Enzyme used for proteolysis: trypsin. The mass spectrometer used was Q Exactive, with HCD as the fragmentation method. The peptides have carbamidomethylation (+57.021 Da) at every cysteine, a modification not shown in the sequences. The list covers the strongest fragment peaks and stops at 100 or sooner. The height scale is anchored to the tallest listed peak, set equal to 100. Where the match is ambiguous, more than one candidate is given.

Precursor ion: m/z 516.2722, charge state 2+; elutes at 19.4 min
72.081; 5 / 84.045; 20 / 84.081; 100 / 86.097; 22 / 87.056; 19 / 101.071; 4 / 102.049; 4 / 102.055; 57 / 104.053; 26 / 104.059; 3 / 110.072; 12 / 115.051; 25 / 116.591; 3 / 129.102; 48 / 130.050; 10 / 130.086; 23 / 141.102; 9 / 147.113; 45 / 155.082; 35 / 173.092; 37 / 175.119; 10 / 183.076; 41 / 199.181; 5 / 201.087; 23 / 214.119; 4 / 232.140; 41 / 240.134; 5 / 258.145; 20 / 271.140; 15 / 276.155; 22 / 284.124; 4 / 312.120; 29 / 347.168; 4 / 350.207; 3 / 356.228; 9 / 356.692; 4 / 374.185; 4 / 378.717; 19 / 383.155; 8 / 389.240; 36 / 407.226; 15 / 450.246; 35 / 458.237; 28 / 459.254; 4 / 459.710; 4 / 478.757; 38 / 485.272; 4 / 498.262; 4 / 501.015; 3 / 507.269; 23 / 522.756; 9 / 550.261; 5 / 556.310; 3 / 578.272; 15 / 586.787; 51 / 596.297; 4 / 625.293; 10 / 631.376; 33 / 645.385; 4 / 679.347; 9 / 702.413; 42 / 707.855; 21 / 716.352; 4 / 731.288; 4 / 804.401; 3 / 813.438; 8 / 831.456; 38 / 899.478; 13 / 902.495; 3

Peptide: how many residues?
Its length is 8 residues.

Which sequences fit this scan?
EAEAK[+114.0429]LEK
Match confidence: 99%

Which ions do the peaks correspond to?
147.113 y1 | 276.155 y2 | 389.240 y3 | 631.376 y4 | 702.413 y5 | 831.456 y6 | 902.495 y7 | 201.087 b2 | 129.102 y1-H2O | 130.086 y1-NH3 | 258.145 y2-H2O | 813.438 y6-H2O | 407.226 y6-H2O^2 | 183.076 b2-H2O | 312.120 b3-H2O | 383.155 b4-H2O | 625.293 b5-H2O | 102.055 a1 | 173.092 a2 | 507.269 prec-H2O^2 | 356.228 K[+114.0429]L internal | 485.272 K[+114.0429]LE internal | 556.310 EAK[+114.0429]L internal | 84.045 immonium E-H2O | 84.081 immonium K-NH3 | 86.097 immonium L/I

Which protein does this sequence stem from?
Bifunctional glutamate/proline--tRNA ligase (Eprs1, Q8CGC7), residues 1396 to 1403.

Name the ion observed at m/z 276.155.
m/z 276.155: y2, the last 2 residues (EK), charge 1+.

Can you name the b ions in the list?
b2.